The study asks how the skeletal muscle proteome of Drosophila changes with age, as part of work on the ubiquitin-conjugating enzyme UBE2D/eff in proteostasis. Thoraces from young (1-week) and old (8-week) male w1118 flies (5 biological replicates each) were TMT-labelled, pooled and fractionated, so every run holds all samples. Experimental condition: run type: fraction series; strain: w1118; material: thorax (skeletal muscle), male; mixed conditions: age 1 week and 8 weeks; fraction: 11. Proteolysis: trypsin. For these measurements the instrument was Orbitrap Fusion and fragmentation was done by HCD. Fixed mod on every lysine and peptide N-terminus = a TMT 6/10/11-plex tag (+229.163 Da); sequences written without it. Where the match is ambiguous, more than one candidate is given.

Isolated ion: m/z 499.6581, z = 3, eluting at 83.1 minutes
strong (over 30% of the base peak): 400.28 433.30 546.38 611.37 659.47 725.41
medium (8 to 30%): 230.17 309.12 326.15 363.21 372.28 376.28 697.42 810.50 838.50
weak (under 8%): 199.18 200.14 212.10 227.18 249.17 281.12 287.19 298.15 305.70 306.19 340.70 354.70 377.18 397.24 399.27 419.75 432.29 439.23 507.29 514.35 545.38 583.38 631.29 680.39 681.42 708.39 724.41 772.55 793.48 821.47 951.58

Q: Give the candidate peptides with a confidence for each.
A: GIPNNLILGK 0.99

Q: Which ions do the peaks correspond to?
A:
m/z 376.28: y1
m/z 433.30: y2
m/z 546.38: y3
m/z 659.47: y4
m/z 772.55: y5
m/z 287.19: b1
m/z 400.28: b2
m/z 611.37: b4
m/z 725.41: b5
m/z 838.50: b6
m/z 951.58: b7
m/z 708.39: b5-NH3
m/z 821.47: b6-NH3
m/z 372.28: a2
m/z 583.38: a4
m/z 697.42: a5
m/z 810.50: a6
m/z 199.18: int. LI-CO
m/z 212.10: int. PN
m/z 227.18: int. LI
m/z 326.15: int. PNN
m/z 439.23: int. IPNN
m/z 230.17: whole tag

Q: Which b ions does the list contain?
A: b1, b2, b4, b5, b6 and b7.

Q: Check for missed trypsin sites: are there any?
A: Missed sites: 0.

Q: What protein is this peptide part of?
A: Multiprotein bridging factor 1, isoform E (mbf1, M9PFR6), residues 112 to 121.